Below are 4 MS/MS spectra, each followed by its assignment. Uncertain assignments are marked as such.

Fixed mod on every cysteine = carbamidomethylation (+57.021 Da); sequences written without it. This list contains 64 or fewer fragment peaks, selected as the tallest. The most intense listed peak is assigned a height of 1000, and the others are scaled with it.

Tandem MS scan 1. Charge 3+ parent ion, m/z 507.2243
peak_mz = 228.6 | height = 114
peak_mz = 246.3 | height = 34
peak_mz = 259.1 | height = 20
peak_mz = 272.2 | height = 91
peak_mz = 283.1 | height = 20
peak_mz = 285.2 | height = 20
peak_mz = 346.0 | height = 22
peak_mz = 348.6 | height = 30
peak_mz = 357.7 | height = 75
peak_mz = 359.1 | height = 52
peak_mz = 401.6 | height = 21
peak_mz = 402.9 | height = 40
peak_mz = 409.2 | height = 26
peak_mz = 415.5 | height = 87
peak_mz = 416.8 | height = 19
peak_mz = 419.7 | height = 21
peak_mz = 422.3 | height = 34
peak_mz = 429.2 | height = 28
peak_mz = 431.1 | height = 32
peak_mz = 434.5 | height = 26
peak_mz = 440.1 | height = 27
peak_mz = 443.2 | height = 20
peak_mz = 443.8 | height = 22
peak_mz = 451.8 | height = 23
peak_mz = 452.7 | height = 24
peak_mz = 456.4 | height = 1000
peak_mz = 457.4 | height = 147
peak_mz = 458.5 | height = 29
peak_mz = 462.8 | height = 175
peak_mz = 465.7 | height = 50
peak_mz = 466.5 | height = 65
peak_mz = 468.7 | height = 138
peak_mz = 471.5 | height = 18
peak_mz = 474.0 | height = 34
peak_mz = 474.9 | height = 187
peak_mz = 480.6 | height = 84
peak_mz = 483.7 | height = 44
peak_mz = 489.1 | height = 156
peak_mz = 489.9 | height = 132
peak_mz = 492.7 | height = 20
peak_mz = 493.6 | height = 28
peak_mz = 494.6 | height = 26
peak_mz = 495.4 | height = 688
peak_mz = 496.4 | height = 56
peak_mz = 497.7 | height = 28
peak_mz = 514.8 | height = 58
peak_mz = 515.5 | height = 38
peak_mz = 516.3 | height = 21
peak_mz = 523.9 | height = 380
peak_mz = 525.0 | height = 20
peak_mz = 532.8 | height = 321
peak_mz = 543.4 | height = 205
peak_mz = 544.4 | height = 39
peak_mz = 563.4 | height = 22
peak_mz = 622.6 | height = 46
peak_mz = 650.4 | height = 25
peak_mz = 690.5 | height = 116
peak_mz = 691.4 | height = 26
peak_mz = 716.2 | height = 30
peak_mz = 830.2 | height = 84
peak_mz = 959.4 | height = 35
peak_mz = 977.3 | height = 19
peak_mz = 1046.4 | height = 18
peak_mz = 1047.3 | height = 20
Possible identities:
* EFS(+79.97)SNANFSPLAR | 0.75
* EFSS(+79.97)NANFSPLAR | 0.25
Positional isomers that this scan does not fully resolve.
Explained peaks for the first candidate:
peak_mz = 228.6 | height = 114 | annotation = y4++
peak_mz = 246.3 | height = 34 | annotation = y2
peak_mz = 259.1 | height = 20 | annotation = b2-H2O
peak_mz = 272.2 | height = 91 | annotation = y5++
peak_mz = 283.1 | height = 20 | annotation = none
peak_mz = 285.2 | height = 20 | annotation = none
peak_mz = 346.0 | height = 22 | annotation = none
peak_mz = 348.6 | height = 30 | annotation = none
peak_mz = 357.7 | height = 75 | annotation = none
peak_mz = 359.1 | height = 52 | annotation = none
peak_mz = 401.6 | height = 21 | annotation = none
peak_mz = 402.9 | height = 40 | annotation = y7++
peak_mz = 409.2 | height = 26 | annotation = none
peak_mz = 415.5 | height = 87 | annotation = b7++
peak_mz = 416.8 | height = 19 | annotation = none
peak_mz = 419.7 | height = 21 | annotation = none
peak_mz = 422.3 | height = 34 | annotation = none
peak_mz = 429.2 | height = 28 | annotation = none
peak_mz = 431.1 | height = 32 | annotation = none
peak_mz = 434.5 | height = 26 | annotation = none
peak_mz = 440.1 | height = 27 | annotation = none
peak_mz = 443.2 | height = 20 | annotation = none
peak_mz = 443.8 | height = 22 | annotation = none
peak_mz = 451.8 | height = 23 | annotation = none
peak_mz = 452.7 | height = 24 | annotation = none
peak_mz = 456.4 | height = 1000 | annotation = y4
peak_mz = 457.4 | height = 147 | annotation = y4 isotope
peak_mz = 458.5 | height = 29 | annotation = none
peak_mz = 462.8 | height = 175 | annotation = none
peak_mz = 465.7 | height = 50 | annotation = none
peak_mz = 466.5 | height = 65 | annotation = none
peak_mz = 468.7 | height = 138 | annotation = none
peak_mz = 471.5 | height = 18 | annotation = none
peak_mz = 474.0 | height = 34 | annotation = none
peak_mz = 474.9 | height = 187 | annotation = parent-H3PO4+++
peak_mz = 480.6 | height = 84 | annotation = none
peak_mz = 483.7 | height = 44 | annotation = b9-H3PO4++
peak_mz = 489.1 | height = 156 | annotation = b8++
peak_mz = 489.9 | height = 132 | annotation = none
peak_mz = 492.7 | height = 20 | annotation = none
peak_mz = 493.6 | height = 28 | annotation = none
peak_mz = 494.6 | height = 26 | annotation = none
peak_mz = 495.4 | height = 688 | annotation = y9++
peak_mz = 496.4 | height = 56 | annotation = none
peak_mz = 497.7 | height = 28 | annotation = none
peak_mz = 514.8 | height = 58 | annotation = none
peak_mz = 515.5 | height = 38 | annotation = none
peak_mz = 516.3 | height = 21 | annotation = none
peak_mz = 523.9 | height = 380 | annotation = b9-H2O++
peak_mz = 525.0 | height = 20 | annotation = none
peak_mz = 532.8 | height = 321 | annotation = b9++
peak_mz = 543.4 | height = 205 | annotation = y5
peak_mz = 544.4 | height = 39 | annotation = y5 isotope
peak_mz = 563.4 | height = 22 | annotation = none
peak_mz = 622.6 | height = 46 | annotation = y11++
peak_mz = 650.4 | height = 25 | annotation = none
peak_mz = 690.5 | height = 116 | annotation = y6
peak_mz = 691.4 | height = 26 | annotation = y6 isotope
peak_mz = 716.2 | height = 30 | annotation = b6
peak_mz = 830.2 | height = 84 | annotation = b7
peak_mz = 959.4 | height = 35 | annotation = none
peak_mz = 977.3 | height = 19 | annotation = none
peak_mz = 1046.4 | height = 18 | annotation = none
peak_mz = 1047.3 | height = 20 | annotation = none

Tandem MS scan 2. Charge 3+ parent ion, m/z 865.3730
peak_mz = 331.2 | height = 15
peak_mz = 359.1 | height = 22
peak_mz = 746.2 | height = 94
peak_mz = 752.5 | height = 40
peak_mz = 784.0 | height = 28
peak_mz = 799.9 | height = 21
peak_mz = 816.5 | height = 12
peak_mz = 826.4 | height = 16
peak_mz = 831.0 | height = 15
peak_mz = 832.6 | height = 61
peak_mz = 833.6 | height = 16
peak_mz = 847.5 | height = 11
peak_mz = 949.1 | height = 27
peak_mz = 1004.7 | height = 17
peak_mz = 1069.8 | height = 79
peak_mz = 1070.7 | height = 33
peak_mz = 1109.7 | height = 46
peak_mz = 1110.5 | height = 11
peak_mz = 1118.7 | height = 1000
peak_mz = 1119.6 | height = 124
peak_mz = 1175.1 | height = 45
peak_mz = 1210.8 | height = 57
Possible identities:
* SSALPIETEYSGEAGEEKS(+79.97)ESEGK | 0.35
* SSALPIETEYSGEAGEEKSES(+79.97)EGK | 0.35
* SSALPIETEYS(+79.97)GEAGEEKSESEGK | 0.15
Positional isomers that this scan does not fully resolve.
Explained peaks for the first candidate:
peak_mz = 331.2 | height = 15 | annotation = none
peak_mz = 359.1 | height = 22 | annotation = b4
peak_mz = 746.2 | height = 94 | annotation = y20+++ or y7-H3PO4
peak_mz = 752.5 | height = 40 | annotation = y14++
peak_mz = 784.0 | height = 28 | annotation = y21+++
peak_mz = 799.9 | height = 21 | annotation = none
peak_mz = 816.5 | height = 12 | annotation = none
peak_mz = 826.4 | height = 16 | annotation = none
peak_mz = 831.0 | height = 15 | annotation = none
peak_mz = 832.6 | height = 61 | annotation = none
peak_mz = 833.6 | height = 16 | annotation = none
peak_mz = 847.5 | height = 11 | annotation = none
peak_mz = 949.1 | height = 27 | annotation = y17++
peak_mz = 1004.7 | height = 17 | annotation = none
peak_mz = 1069.8 | height = 79 | annotation = none
peak_mz = 1070.7 | height = 33 | annotation = none
peak_mz = 1109.7 | height = 46 | annotation = none
peak_mz = 1110.5 | height = 11 | annotation = none
peak_mz = 1118.7 | height = 1000 | annotation = y20++
peak_mz = 1119.6 | height = 124 | annotation = none
peak_mz = 1175.1 | height = 45 | annotation = y21++
peak_mz = 1210.8 | height = 57 | annotation = y22++

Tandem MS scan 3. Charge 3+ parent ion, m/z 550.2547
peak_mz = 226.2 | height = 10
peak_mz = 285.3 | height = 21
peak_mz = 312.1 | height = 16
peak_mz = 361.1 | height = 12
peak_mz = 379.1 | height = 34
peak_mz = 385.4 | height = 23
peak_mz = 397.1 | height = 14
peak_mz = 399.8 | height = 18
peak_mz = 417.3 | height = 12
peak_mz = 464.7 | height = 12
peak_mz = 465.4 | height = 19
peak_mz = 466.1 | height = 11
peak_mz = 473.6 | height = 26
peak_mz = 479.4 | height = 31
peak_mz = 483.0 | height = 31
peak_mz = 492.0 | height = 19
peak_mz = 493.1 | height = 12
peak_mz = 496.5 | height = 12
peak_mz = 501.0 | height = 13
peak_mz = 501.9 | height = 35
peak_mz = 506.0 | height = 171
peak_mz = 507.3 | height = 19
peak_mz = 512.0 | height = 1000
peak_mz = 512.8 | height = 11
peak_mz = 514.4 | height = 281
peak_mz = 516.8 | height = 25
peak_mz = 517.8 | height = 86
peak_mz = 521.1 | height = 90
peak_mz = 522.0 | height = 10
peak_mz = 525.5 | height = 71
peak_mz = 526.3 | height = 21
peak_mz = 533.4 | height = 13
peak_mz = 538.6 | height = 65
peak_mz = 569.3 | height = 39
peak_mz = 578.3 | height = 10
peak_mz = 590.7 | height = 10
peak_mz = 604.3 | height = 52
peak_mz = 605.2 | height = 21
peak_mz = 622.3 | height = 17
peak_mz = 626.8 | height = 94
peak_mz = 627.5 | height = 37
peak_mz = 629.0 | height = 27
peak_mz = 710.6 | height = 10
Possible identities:
* QTS(+79.97)PKPPPS(+79.97)PSPLR | 0.85
* QT(+79.97)SPKPPPS(+79.97)PSPLR | 0.05
* QTS(+79.97)PKPPPSPS(+79.97)PLR | 0.05
Positional isomers that this scan does not fully resolve.
Bond coverage: 4 of 13; Protein match: UDP-glucuronic acid decarboxylase 5 (UXS5, Q9SN95)
Explained peaks for the first candidate:
peak_mz = 226.2 | height = 10 | annotation = none
peak_mz = 285.3 | height = 21 | annotation = y5++
peak_mz = 312.1 | height = 16 | annotation = none
peak_mz = 361.1 | height = 12 | annotation = none
peak_mz = 379.1 | height = 34 | annotation = b3-H2O
peak_mz = 385.4 | height = 23 | annotation = y3
peak_mz = 397.1 | height = 14 | annotation = none
peak_mz = 399.8 | height = 18 | annotation = none
peak_mz = 417.3 | height = 12 | annotation = none
peak_mz = 464.7 | height = 12 | annotation = none
peak_mz = 465.4 | height = 19 | annotation = none
peak_mz = 466.1 | height = 11 | annotation = none
peak_mz = 473.6 | height = 26 | annotation = none
peak_mz = 479.4 | height = 31 | annotation = none
peak_mz = 483.0 | height = 31 | annotation = none
peak_mz = 492.0 | height = 19 | annotation = none
peak_mz = 493.1 | height = 12 | annotation = none
peak_mz = 496.5 | height = 12 | annotation = none
peak_mz = 501.0 | height = 13 | annotation = none
peak_mz = 501.9 | height = 35 | annotation = none
peak_mz = 506.0 | height = 171 | annotation = none
peak_mz = 507.3 | height = 19 | annotation = none
peak_mz = 512.0 | height = 1000 | annotation = none
peak_mz = 512.8 | height = 11 | annotation = none
peak_mz = 514.4 | height = 281 | annotation = y9++
peak_mz = 516.8 | height = 25 | annotation = none
peak_mz = 517.8 | height = 86 | annotation = parent-H3PO4+++
peak_mz = 521.1 | height = 90 | annotation = none
peak_mz = 522.0 | height = 10 | annotation = none
peak_mz = 525.5 | height = 71 | annotation = none
peak_mz = 526.3 | height = 21 | annotation = none
peak_mz = 533.4 | height = 13 | annotation = none
peak_mz = 538.6 | height = 65 | annotation = none
peak_mz = 569.3 | height = 39 | annotation = y5
peak_mz = 578.3 | height = 10 | annotation = none
peak_mz = 590.7 | height = 10 | annotation = none
peak_mz = 604.3 | height = 52 | annotation = b5-H2O
peak_mz = 605.2 | height = 21 | annotation = none
peak_mz = 622.3 | height = 17 | annotation = none
peak_mz = 626.8 | height = 94 | annotation = y11++
peak_mz = 627.5 | height = 37 | annotation = none
peak_mz = 629.0 | height = 27 | annotation = none
peak_mz = 710.6 | height = 10 | annotation = none

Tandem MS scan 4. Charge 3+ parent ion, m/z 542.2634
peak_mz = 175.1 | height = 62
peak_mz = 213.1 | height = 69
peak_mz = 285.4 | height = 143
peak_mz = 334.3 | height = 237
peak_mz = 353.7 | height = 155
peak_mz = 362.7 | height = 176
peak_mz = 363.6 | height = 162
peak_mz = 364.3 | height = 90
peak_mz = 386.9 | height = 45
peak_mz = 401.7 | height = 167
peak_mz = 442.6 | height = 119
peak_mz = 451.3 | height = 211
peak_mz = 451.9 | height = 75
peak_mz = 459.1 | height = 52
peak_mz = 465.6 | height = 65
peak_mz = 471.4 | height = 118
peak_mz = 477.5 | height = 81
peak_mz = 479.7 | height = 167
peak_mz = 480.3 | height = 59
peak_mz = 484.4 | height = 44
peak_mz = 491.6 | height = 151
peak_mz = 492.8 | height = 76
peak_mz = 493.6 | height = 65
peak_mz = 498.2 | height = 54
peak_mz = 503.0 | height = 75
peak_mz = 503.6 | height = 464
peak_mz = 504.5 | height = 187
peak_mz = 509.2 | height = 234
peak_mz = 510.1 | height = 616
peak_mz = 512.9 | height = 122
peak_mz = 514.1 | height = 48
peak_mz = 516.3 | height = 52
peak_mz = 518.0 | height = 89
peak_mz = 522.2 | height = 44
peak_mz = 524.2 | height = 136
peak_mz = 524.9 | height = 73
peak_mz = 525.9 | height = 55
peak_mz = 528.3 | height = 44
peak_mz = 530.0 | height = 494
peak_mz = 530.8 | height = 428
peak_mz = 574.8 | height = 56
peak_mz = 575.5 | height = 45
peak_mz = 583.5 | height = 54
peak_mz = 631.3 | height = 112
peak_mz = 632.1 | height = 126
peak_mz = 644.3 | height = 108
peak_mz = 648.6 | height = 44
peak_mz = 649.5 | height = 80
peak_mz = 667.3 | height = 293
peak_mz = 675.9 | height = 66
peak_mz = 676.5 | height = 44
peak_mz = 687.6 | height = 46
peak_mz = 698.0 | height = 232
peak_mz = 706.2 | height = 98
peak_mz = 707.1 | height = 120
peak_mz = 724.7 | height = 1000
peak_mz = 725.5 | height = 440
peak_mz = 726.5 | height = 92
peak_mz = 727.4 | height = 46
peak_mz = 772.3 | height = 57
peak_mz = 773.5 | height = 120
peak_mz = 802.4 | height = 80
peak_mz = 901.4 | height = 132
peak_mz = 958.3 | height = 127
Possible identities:
* IVVM(+15.99)ANQEGPT(+79.97)ITR | 0.60
* IVVM(+15.99)ANQEGPTIT(+79.97)R | 0.40
Positional isomers that this scan does not fully resolve.
Explained peaks for the first candidate:
peak_mz = 175.1 | height = 62 | annotation = y1
peak_mz = 213.1 | height = 69 | annotation = b2
peak_mz = 285.4 | height = 143 | annotation = none
peak_mz = 334.3 | height = 237 | annotation = y5++
peak_mz = 353.7 | height = 155 | annotation = none
peak_mz = 362.7 | height = 176 | annotation = y6++
peak_mz = 363.6 | height = 162 | annotation = none
peak_mz = 364.3 | height = 90 | annotation = none
peak_mz = 386.9 | height = 45 | annotation = b7++
peak_mz = 401.7 | height = 167 | annotation = none
peak_mz = 442.6 | height = 119 | annotation = none
peak_mz = 451.3 | height = 211 | annotation = b8++
peak_mz = 451.9 | height = 75 | annotation = none
peak_mz = 459.1 | height = 52 | annotation = b4
peak_mz = 465.6 | height = 65 | annotation = none
peak_mz = 471.4 | height = 118 | annotation = none
peak_mz = 477.5 | height = 81 | annotation = none
peak_mz = 479.7 | height = 167 | annotation = b9++
peak_mz = 480.3 | height = 59 | annotation = none
peak_mz = 484.4 | height = 44 | annotation = none
peak_mz = 491.6 | height = 151 | annotation = y8++
peak_mz = 492.8 | height = 76 | annotation = none
peak_mz = 493.6 | height = 65 | annotation = none
peak_mz = 498.2 | height = 54 | annotation = none
peak_mz = 503.0 | height = 75 | annotation = none
peak_mz = 503.6 | height = 464 | annotation = none
peak_mz = 504.5 | height = 187 | annotation = none
peak_mz = 509.2 | height = 234 | annotation = none
peak_mz = 510.1 | height = 616 | annotation = none
peak_mz = 512.9 | height = 122 | annotation = none
peak_mz = 514.1 | height = 48 | annotation = none
peak_mz = 516.3 | height = 52 | annotation = none
peak_mz = 518.0 | height = 89 | annotation = none
peak_mz = 522.2 | height = 44 | annotation = none
peak_mz = 524.2 | height = 136 | annotation = none
peak_mz = 524.9 | height = 73 | annotation = none
peak_mz = 525.9 | height = 55 | annotation = none
peak_mz = 528.3 | height = 44 | annotation = b10++
peak_mz = 530.0 | height = 494 | annotation = b5
peak_mz = 530.8 | height = 428 | annotation = none
peak_mz = 574.8 | height = 56 | annotation = none
peak_mz = 575.5 | height = 45 | annotation = none
peak_mz = 583.5 | height = 54 | annotation = none
peak_mz = 631.3 | height = 112 | annotation = none
peak_mz = 632.1 | height = 126 | annotation = none
peak_mz = 644.3 | height = 108 | annotation = b6
peak_mz = 648.6 | height = 44 | annotation = none
peak_mz = 649.5 | height = 80 | annotation = none
peak_mz = 667.3 | height = 293 | annotation = y5
peak_mz = 675.9 | height = 66 | annotation = none
peak_mz = 676.5 | height = 44 | annotation = none
peak_mz = 687.6 | height = 46 | annotation = none
peak_mz = 698.0 | height = 232 | annotation = none
peak_mz = 706.2 | height = 98 | annotation = y6-H2O
peak_mz = 707.1 | height = 120 | annotation = none
peak_mz = 724.7 | height = 1000 | annotation = none
peak_mz = 725.5 | height = 440 | annotation = none
peak_mz = 726.5 | height = 92 | annotation = none
peak_mz = 727.4 | height = 46 | annotation = none
peak_mz = 772.3 | height = 57 | annotation = b7
peak_mz = 773.5 | height = 120 | annotation = none
peak_mz = 802.4 | height = 80 | annotation = none
peak_mz = 901.4 | height = 132 | annotation = b8
peak_mz = 958.3 | height = 127 | annotation = b9

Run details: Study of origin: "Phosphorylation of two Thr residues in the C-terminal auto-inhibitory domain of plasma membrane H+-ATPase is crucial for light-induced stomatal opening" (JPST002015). organism=Arabidopsis thaliana. Guard cell protoplasts stopped with TCA; urea lysis, reduction/alkylation, Lys-C/trypsin digestion, phosphopeptide enrichment by HAMMOC (lactic acid-modified titania); nanoLC-MS/MS on C18, LTQ-Orbitrap, DDA top-10. The peptides result from digestion with trypsin. MS instrument: LTQ Orbitrap. Fragment m/z values are accurate only to about 0.5.